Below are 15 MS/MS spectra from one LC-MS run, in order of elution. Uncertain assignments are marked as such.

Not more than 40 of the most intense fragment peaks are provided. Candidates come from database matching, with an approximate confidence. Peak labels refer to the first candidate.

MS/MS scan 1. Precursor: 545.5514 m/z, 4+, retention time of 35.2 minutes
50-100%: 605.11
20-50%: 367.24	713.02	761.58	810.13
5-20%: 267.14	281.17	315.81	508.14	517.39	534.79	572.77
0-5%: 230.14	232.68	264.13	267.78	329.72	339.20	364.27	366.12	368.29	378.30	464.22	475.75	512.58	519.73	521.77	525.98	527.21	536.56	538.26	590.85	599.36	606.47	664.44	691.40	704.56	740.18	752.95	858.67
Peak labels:
y15+++ 605.11
b1 367.24
y12++ 761.58
y11++ 713.02
y13++ 810.13
y12+++ 508.14
y14+++ 572.77
b3++ 281.17
y9++ 590.85
b2 464.22
a1 339.20
b1 isotope 368.29
y11+++ 475.75
y14++ 858.67
b4++ 329.72
b2++ 232.68
Peptide call: (tmt)-HPPPPPFQN(deam)QQRPPRR
Match probability: 0.40
Lower-ranked matches: (tmt)-HPPPPPFQ(deam)NQQRPPRR (0.20); (tmt)-HPPPPPFQNQ(deam)QRPPRR (0.15); (tmt)-HPPPPPFQNQQRPPR(cit)R (0.05)
The fragments leave the site open.
Measured neutral mass: 2178.176 Da

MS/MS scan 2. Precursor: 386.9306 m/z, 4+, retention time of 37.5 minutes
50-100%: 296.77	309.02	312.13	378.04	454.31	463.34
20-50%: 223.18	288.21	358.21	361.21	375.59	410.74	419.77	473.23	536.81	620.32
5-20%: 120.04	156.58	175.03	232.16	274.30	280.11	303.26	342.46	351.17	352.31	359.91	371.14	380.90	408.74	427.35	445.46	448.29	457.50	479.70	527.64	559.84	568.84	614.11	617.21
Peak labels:
y7++ 463.34
y2 312.13
b2 473.23
y6++ 419.77
y8++ 536.81
b3 620.32
b6++ 479.70
y3 427.35
b8++ 617.21
b7++ 559.84
y5++ 351.17
y1 175.03
y2++ 156.58
Imm-F 120.04
Peptide call: (tmt)-GWFSHNC(cam)N(deam)HR
Match probability: 0.98
Protein match: Scavenger receptor cysteine-rich domain-containing protein DMBT1 (DMBT1, Q9UGM3)
Species: Homo sapiens
Measured neutral mass: 1543.693 Da
Stretches of unproven order: G1-W2

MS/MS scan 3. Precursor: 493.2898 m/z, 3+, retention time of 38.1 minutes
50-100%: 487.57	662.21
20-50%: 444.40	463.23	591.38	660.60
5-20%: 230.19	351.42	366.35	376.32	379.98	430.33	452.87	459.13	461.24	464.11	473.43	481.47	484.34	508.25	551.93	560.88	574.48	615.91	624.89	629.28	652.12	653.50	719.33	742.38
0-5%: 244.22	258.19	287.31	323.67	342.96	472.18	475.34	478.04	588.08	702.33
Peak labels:
prec-H2O+++ 487.57
y2 463.23
b5++ 444.40
y3 591.38
b3-NH3 629.28
y1 376.32
b6++ 508.25
y4-H2O++ 351.42
b7++ 551.93
y2 isotope 464.11
y4 719.33
b3++ 323.67
b2++ 258.19
Peptide call: (tmt)-REMLQQSK(tmt)
Match probability: 0.99
Measured neutral mass: 1476.848 Da
Stretches of unproven order: R1-E2

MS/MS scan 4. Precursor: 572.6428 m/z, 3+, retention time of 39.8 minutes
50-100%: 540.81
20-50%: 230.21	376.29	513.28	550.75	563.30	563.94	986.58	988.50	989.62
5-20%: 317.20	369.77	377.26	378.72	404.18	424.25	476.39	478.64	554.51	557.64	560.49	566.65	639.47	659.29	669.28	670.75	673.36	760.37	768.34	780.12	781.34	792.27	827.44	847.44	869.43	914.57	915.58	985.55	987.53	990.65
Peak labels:
y1 376.29
y2 513.28
b6++ 378.72
y8++ 557.64
b5 659.29
prec-H2O+++ 566.65
b11++ 670.75
y3 673.36
y5++ 424.25
b7 869.43
b8++ 478.64
y5 847.44
b6-H2O++ 369.77
y4 760.37
b1 317.20
b2 404.18
Peptide call: (tmt)-SSPTGPLSSC(cam)HK(tmt)
Match probability: 0.99
Protein match: IgGFc-binding protein (FCGBP, Q9Y6R7)
Species: Homo sapiens
Measured neutral mass: 1714.907 Da
Stretches of unproven order: P3-T4

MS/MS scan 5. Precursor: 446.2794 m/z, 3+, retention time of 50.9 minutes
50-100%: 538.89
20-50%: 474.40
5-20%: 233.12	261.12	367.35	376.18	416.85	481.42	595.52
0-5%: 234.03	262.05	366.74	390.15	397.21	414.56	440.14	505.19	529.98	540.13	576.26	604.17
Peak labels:
y5++ 538.89
y4++ 474.40
y2++ 367.35
a2 233.12
b2 261.12
y3++ 416.85
y1 376.18
b6++ 481.42
y6++ 595.52
b3 390.15
y5-H2O++ 529.98
b5 604.17
b4 505.19
Peptide call: FLEDVK(tmt)K(tmt)
Match probability: 0.99
Protein match: Alpha-1-antitrypsin (SERPINA1, P01009)
Species: Homo sapiens
Measured neutral mass: 1335.816 Da
Stretches of unproven order: none

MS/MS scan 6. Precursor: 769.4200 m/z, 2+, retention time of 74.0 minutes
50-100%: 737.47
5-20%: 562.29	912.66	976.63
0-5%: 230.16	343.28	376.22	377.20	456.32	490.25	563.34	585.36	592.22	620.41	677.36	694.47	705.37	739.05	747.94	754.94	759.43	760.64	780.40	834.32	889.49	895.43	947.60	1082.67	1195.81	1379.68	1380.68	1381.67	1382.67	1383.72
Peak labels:
y2 562.29
b6 976.63
y7 1195.81
y3 677.36
y2 isotope 563.34
Peptide call: (tmt)-LIEM(ox)EDWK(tmt)
Match probability: 0.90
Protein match: Fibrinogen beta chain (FGB, P02675)
Species: Homo sapiens
Measured neutral mass: 1536.825 Da
Stretches of unproven order: I2-E5, W7-K8

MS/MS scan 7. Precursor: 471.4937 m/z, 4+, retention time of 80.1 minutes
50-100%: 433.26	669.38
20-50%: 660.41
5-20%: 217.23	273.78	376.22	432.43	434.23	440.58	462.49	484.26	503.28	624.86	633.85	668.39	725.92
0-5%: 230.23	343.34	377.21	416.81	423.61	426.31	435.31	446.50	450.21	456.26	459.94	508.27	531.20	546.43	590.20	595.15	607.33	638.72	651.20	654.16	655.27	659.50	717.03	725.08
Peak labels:
b10++ 669.38
y2 433.26
b10-H2O++ 660.41
b11++ 725.92
y1 376.22
y2 isotope 434.23
y2++ 217.23
y3++ 273.78
b9-H2O++ 624.86
b9++ 633.85
y10++ 638.72
b11-H2O++ 717.03
b3 607.33
y1 isotope 377.21
Peptide call: (tmt)-DYVSQFEGSALGK(tmt) and an aluminium ion in place of three protons (+23.958 Da), position not fixed by the fragments
Match probability: 0.90
Protein match: Apolipoprotein A-I (APOA1, P02647)
Species: Homo sapiens
Measured neutral mass: 1881.946 Da

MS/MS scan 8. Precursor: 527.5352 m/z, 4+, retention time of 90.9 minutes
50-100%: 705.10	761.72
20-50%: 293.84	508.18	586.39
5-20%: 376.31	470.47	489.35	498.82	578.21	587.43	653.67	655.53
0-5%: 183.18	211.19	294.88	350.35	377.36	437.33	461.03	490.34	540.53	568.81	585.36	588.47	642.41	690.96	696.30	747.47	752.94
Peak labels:
b11++ 705.10
b12++ 761.72
y3 586.39
y3++ 293.84
b7++ 508.18
b10++ 655.53
y1 376.31
y3 isotope 587.43
y2 489.35
b7-H2O++ 498.82
y10++ 653.67
y4++ 350.35
y2 isotope 490.34
y1 isotope 377.36
Peptide call: (tmt)-ELGIC(cam)PDDAAVIPIK(tmt) and a calcium ion in place of two protons (+37.947 Da), position not fixed by the fragments
Match probability: 0.90
Protein match: Prolactin-inducible protein (PIP, P12273)
Species: Homo sapiens
Measured neutral mass: 2106.112 Da

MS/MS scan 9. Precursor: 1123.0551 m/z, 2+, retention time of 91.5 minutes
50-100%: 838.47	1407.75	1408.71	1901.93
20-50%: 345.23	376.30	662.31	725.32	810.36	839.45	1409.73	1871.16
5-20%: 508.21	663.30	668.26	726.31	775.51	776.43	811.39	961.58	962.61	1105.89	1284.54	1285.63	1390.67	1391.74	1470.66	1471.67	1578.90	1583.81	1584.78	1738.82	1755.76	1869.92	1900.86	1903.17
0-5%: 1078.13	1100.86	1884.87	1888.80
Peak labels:
b5 838.47
y10 1407.75
b1 345.23
a5 810.36
b5 isotope 839.45
y4 662.31
y1 376.30
b4 725.32
y5 775.51
y14 1900.86
y6 961.58
y6 isotope 962.61
y4 isotope 663.30
b9 1284.54
b14 1869.92
b11 1583.81
b4 isotope 726.31
b2 508.21
y5 isotope 776.43
y10-NH3 1390.67
y10-NH3 isotope 1391.74
b3 668.26
b10 1470.66
Peptide call: (tmt)-N(deam)YC(cam)GLPGEYWLGNDK(tmt)
Match probability: 0.99
Protein match: Fibrinogen beta chain (FGB, P02675)
Species: Homo sapiens
Measured neutral mass: 2244.096 Da
Stretches of unproven order: P6-Y9, G12-D14

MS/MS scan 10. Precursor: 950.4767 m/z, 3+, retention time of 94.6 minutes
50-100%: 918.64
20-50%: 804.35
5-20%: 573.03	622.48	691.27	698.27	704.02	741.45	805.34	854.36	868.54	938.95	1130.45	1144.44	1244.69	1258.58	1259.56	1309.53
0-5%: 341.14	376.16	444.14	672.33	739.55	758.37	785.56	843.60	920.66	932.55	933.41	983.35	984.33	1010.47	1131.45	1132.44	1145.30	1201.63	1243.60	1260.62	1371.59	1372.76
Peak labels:
b5 804.35
b5 isotope 805.34
b4 691.27
y8 868.54
y12 1258.58
y6 698.27
y10 1130.45
b17-H2O++ 1010.47
y11 1201.63
y13 1371.59
b9 1243.60
y9 983.35
y13 isotope 1372.76
y10 isotope 1131.45
Peptide call: (tmt)-MSENIPNEVYALGAFDGLHTVEGR at M+1
Match probability: 0.99
Protein match: Pantetheinase (VNN1, O95497)
Species: Homo sapiens
Measured neutral mass: 2848.408 Da (M+1 peak)
Stretches of unproven order: M1-N4, P6-V9, Y10-A11, G17-L18, H19-R24

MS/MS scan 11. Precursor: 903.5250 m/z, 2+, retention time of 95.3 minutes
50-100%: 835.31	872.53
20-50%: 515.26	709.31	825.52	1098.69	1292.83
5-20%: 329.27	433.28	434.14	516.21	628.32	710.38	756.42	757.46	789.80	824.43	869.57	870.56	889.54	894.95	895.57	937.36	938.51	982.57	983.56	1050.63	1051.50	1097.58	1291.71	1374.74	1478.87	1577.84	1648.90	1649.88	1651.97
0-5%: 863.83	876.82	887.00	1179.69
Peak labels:
y4 709.31
b3 515.26
y5 824.43
b8 1097.58
b5 756.42
b3 isotope 516.21
b6 869.57
y2 433.28
y9 1291.71
y6 937.36
y7 1050.63
b7 982.57
b4 628.32
b1 329.27
Peptide call: (tmt)-VADLQLIDFEGK(tmt)
Match probability: 0.99
Protein match: Calcium-binding protein 39 (CAB39, Q9Y376)
Species: Homo sapiens
Measured neutral mass: 1805.035 Da
Stretches of unproven order: A2-D3, F9-E10, G11-K12

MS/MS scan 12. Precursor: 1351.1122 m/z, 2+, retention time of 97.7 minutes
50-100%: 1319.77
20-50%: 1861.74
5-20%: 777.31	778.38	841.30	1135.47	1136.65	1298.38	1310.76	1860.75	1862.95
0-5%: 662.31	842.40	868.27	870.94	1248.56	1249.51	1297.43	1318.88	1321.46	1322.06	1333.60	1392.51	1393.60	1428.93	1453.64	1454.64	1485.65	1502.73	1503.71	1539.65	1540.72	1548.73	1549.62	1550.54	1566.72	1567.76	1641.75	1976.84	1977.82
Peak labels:
y17 1860.75
b5 841.30
y10 1135.47
b5 isotope 842.40
b12 1566.72
y13 1392.51
y14 1539.65
y7 868.27
y14 isotope 1540.72
b12-NH3 1549.62
y13 isotope 1393.60
b12-NH3 isotope 1550.54
b11 1453.64
Peptide call: (tmt)-M(ox)YSVN(deam)GYTFGSLPGLSMC(cam)AEDR
Match probability: 0.85
Protein match: Ceruloplasmin (CP, P00450)
Species: Homo sapiens
Measured neutral mass: 2700.210 Da
Stretches of unproven order: M1-N5, G6-T8, G10-S11, P13-L15, S16-R22

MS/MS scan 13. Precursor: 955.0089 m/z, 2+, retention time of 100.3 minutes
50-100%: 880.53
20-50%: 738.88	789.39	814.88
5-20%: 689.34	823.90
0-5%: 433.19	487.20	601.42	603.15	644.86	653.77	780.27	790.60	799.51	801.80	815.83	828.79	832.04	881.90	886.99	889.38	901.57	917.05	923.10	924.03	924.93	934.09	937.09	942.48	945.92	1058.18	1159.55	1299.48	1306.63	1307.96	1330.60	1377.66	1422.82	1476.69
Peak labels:
b13++ 789.39
b10 1306.63
b12 1476.69
b2 487.20
prec-H2O++ 945.92
b5 799.51
b11 1377.66
y4 433.19
b9 1159.55
Peptide call: (tmt)-QEPSQGTTTFAVTSIL
Match probability: 0.90
Protein match: Immunoglobulin heavy constant alpha 1 (IGHA1, P01876)
Species: Homo sapiens
Measured neutral mass: 1908.003 Da
Stretches of unproven order: Q1-E2, P3-Q5, G6-T9, S14-L16

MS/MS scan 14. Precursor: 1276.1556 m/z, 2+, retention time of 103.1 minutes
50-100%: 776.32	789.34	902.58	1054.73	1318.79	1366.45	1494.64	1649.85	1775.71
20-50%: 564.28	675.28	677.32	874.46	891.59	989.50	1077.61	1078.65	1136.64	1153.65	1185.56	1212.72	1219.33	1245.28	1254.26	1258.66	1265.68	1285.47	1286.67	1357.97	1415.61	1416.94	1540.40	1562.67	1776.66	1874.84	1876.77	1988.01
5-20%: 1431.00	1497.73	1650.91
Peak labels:
y12 1649.85
b13 1775.71
b5 789.34
b6 902.58
y5 776.32
y7 1054.73
b10 1366.45
y3 564.28
y11 1562.67
y10 1415.61
y4 677.32
a6 or y6-NH3 874.46
b15 1988.01
b7 989.50
y8 1185.56
b4 675.28
y6 891.59
y14 1876.77
b14 1874.84
b8 1136.64
b13 isotope 1776.66
b9 1265.68
b11 1497.73
y12 isotope 1650.91
Peptide call: (tmt)-TSQENISFETMYDVLSTK(tmt)
Match probability: 0.99
Protein match: Acid ceramidase (ASAH1, Q13510)
Species: Homo sapiens
Measured neutral mass: 2550.297 Da
Stretches of unproven order: T1-E4, S16-K18

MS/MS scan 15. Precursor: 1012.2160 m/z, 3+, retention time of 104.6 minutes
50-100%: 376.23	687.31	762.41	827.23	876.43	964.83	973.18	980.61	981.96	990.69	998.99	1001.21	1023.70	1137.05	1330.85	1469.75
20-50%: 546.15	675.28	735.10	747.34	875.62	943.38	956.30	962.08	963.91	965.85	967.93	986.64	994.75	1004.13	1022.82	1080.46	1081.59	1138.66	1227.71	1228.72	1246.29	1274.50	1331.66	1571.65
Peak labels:
y5 762.41
b4 687.31
y1 376.23
b19++ 1137.05
b18++ 1080.46
y4 675.28
b9 1227.71
b9 isotope 1228.72
y6 875.62
Peptide call: (tmt)-TLN(deam)QPDSQLQLTTGN(deam)GLFLSEGLK(tmt)
Match probability: 0.65
Lower-ranked matches: (tmt)-TLNQ(deam)PDSQLQLTTGN(deam)GLFLSEGLK(tmt) (0.15)
The fragments leave the site open.
Measured neutral mass: 3033.626 Da

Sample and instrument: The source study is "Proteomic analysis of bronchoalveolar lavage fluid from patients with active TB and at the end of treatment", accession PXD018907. Source species: Homo sapiens. Conditions of this sample: material: bronchoalveolar lavage fluid supernatant; mixed groups: active TB pretreatment and end of treatment in one TMT set; extract: albumin and IgG depleted, C18 StageTip fractionated peptides; fraction: fraction 5. Peptides were generated by digestion with trypsin. The instrument in this experiment was Orbitrap Fusion Lumos; ions were fragmented by CID. Fragment masses are of low resolution, good to about 0.5 m/z.